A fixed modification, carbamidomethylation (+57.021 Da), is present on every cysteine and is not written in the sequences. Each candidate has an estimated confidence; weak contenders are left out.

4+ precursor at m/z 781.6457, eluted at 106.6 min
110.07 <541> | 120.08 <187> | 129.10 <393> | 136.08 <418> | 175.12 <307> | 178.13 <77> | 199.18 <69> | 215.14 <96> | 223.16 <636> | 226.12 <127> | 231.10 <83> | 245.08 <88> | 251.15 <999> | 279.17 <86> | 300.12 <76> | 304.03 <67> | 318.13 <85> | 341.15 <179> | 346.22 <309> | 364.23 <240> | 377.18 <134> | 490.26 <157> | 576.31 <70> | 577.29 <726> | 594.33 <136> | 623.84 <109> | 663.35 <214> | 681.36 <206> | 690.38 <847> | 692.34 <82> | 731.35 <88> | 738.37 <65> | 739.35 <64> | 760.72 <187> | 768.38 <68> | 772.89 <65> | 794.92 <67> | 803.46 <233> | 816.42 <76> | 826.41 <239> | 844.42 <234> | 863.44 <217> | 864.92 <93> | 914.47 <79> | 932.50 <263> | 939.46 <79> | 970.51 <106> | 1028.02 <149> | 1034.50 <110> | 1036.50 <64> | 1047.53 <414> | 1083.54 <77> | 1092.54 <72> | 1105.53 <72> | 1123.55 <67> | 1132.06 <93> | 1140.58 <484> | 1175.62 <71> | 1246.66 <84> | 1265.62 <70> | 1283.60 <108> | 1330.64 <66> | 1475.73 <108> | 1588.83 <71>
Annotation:
110.07: imm(H)
136.08: imm(Y)
175.12: y1
215.14: internal-IT
223.16: a2
226.12: internal-PQ
231.10: internal-TE
245.08: internal-DE
251.15: b2
300.12: internal-TES-H2O
318.13: internal-TES
341.15: internal-PQD
346.22: b3-H2O
364.23: b3
377.18: y3
490.26: y4
576.31: b5-H2O
577.29: y5
594.33: b5
623.84: y11 2+
663.35: b6-H2O
681.36: b6
690.38: y6
692.34: internal-PQDTLH
738.37: y13 2+
760.72: y20 3+
768.38: b13 2+
794.92: y14 2+
803.46: y7
816.42: a7
826.41: b7-H2O
844.42: b7
863.44: y15 2+
932.50: y8
939.46: b16 2+
970.51: y17 2+
1028.02: y18 2+
1047.53: y9
1083.54: y19-NH3 2+
1132.06: y20-NH3 2+
1140.58: y20 2+
1175.62: y10
1246.66: y11
1265.62: y22 2+
1475.73: y13
1588.83: y14
Assignment: HLITESYPQDTLHLNDAKDEILSLSDR
Reliability: 0.99
Modifications: none | Molecular formula: C135H215N37O48 | Calculated mass: 3122.5520 Da | Bonds covered: 20 of 26 | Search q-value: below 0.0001

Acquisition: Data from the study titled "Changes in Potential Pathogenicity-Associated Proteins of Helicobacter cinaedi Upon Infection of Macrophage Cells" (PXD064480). Taxonomy: Helicobacter cinaedi CCUG 18818 = ATCC BAA-847. The protein sample was treated with trypsin for digestion. The mass spectrometer was Q Exactive HF.